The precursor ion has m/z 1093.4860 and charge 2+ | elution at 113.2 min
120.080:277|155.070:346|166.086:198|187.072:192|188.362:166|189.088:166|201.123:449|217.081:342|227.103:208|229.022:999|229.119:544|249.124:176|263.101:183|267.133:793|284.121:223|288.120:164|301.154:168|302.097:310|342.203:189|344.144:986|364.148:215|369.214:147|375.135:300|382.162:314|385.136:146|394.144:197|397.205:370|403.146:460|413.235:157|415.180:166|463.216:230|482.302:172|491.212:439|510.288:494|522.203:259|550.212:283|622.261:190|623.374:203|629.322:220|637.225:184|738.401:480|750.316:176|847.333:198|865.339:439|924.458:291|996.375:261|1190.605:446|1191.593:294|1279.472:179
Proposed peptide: DLDFMQDMPEGLLLDADTF (confidence 0.99)
Bond coverage: 11 of 18; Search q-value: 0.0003; Source protein: Phosphatidylinositol 4-phosphate 5-kinase type-1 gamma (PIP5K1C, O60331); Protein's organism: Homo sapiens; Peptide ends: one end was not made by the enzyme; Order taken from the database: D1-L2, P9-G11, L12-A16
Marked peaks:
- 166.086: y1
- 267.133: y2
- 382.162: y3
- 1190.605: y11
- 229.119: b2
- 344.144: b3
- 491.212: b4
- 622.261: b5
- 750.316: b6
- 865.339: b7
- 996.375: b8
- 1279.472: b11
- 249.124: y2-H2O
- 364.148: y3-H2O
- 550.212: y5-H2O
- 847.333: b7-H2O
- 201.123: a2
- 463.216: a4
- 187.072: internal EG
- 189.088: internal DT-CO
- 217.081: internal DT
- 227.103: internal PE
- 263.101: internal DF
- 284.121: internal PEG
- 288.120: internal ADT
- 302.097: internal DAD
- 342.203: internal LLD
- 375.135: internal MQD
- 394.144: internal DFM
- 397.205: internal PEGL
- 403.146: internal DADT
- 413.235: internal EGLL
- 415.180: internal LDAD
- 510.288: internal PEGLL
- 522.203: internal DFMQ
- 623.374: internal PEGLLL
- 120.080: Imm-F

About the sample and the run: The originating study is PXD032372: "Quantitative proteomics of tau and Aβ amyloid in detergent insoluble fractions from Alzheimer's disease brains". Origin (species): Homo sapiens. 1% sarkosyl extraction of frontal cortex, 100,000g pellet, trypsin or Lys-N digestion, stable isotope labelled standards, label-free LC-MS/MS on Orbitrap. Sample details: material: frontal cortex; clinical group: Alzheimer's disease. The protease used was trypsin. Precursors were fragmented using HCD; instrument: Orbitrap Eclipse.